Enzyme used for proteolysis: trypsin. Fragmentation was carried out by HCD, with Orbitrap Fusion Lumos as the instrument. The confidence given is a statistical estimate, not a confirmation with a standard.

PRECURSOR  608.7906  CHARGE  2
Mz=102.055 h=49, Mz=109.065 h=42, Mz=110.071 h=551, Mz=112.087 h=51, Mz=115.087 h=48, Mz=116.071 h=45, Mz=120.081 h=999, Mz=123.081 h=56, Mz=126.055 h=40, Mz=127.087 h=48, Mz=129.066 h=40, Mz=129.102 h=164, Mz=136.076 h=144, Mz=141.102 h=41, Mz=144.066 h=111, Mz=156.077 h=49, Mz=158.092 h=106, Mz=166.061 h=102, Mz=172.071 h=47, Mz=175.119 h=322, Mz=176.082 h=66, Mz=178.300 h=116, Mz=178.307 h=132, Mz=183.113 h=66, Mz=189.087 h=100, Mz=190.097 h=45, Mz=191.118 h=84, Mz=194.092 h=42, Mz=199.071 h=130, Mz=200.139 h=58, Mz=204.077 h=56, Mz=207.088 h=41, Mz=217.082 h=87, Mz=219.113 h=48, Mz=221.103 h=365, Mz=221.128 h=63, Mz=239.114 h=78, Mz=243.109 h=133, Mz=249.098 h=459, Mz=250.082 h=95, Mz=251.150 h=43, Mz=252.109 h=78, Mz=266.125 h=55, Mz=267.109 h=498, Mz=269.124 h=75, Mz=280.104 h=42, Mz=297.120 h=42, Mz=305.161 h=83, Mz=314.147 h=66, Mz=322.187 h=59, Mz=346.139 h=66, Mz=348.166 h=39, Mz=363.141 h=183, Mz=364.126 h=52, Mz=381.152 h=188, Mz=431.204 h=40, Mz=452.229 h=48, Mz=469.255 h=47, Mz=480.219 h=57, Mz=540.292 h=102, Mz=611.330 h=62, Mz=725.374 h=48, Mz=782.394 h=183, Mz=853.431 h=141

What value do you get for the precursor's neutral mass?
1215.567 Da, i.e. (m/z − 1.00728) × 2.

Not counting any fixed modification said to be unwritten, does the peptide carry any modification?
The answer is no.

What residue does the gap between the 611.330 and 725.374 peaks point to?
The gap equals 114.044 and corresponds to asparagine (N), which has a residue mass of 114.043.

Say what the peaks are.
112.09 (imm. R-NH3); 120.08 (imm. F); 158.09 (y1-NH3+); 175.12 (y1+); 189.09 (a2+); 199.07 (b2-H2O+); 217.08 (b2+); 243.11 (internal AGN); 305.16 (y2-NH3+); 314.15 (internal AGNA); 322.19 (y2+); 346.14 (b3-H2O+); 452.23 (y3-NH3+); 469.26 (y3+); 540.29 (y4+); 611.33 (y5+); 725.37 (y6+); 782.39 (y7+); 853.43 (y8+)

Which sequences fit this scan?
1. DTFAGNAAFFR (high, 99%)

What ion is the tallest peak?
Peak m/z 120.081 -> imm. F: the immonium ion of phenylalanine.

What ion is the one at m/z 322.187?
You are looking at y2+ at m/z 322.187, which corresponds to the last 2 residues (FR), charge 1+.

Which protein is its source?
Tyrosinase copper-binding domain-containing protein (O3P69_015327, A0AAW0T3R8), residues 119 to 129; the same sequence is also encoded elsewhere (other genes: 4).

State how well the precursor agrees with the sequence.
The theoretical value, m/z 608.7909, yields a relative error of -0.5 ppm.